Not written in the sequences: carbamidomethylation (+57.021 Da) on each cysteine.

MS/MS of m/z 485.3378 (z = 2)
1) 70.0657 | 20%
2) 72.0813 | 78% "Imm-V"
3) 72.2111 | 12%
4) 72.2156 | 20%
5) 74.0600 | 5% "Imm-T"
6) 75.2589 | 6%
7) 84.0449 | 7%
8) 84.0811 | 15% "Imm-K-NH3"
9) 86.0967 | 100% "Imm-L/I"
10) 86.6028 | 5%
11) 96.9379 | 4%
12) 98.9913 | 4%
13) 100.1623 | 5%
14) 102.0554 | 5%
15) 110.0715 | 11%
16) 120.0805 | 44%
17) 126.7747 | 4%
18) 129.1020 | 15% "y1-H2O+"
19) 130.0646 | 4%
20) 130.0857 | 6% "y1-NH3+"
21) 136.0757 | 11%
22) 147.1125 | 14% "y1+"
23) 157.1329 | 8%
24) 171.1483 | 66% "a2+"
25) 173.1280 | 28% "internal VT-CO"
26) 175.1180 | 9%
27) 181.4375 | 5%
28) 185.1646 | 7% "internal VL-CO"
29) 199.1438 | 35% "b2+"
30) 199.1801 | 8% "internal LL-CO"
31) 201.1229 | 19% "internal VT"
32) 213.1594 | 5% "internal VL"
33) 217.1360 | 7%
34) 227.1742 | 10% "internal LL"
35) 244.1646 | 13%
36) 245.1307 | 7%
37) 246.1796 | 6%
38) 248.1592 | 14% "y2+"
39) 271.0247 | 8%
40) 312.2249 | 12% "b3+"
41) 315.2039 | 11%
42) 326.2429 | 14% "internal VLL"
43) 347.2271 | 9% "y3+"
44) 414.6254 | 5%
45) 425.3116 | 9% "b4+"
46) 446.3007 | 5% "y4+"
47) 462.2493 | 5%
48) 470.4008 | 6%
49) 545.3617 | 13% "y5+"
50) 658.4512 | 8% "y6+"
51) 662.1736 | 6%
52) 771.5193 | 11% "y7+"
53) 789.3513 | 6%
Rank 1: VVLLVVVTK
Conf.: high, 99%
Chemical formula: C47H88N10O11
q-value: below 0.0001
Neutral mass: 968.661 Da

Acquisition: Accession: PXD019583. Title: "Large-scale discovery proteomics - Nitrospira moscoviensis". Species sampled: Nitrospira moscoviensis. Sample details: run type: fraction series; strain: M-1; genome: NZ_CP011801.1; material: cells; medium: NOB mineral salts medium with nitrite; setting: membrane bioreactor, steady state; extract: soluble protein fraction, high pH reversed-phase fractionated; fraction: high pH fraction 8. Cleavage enzyme: trypsin. Source instrument: Q Exactive.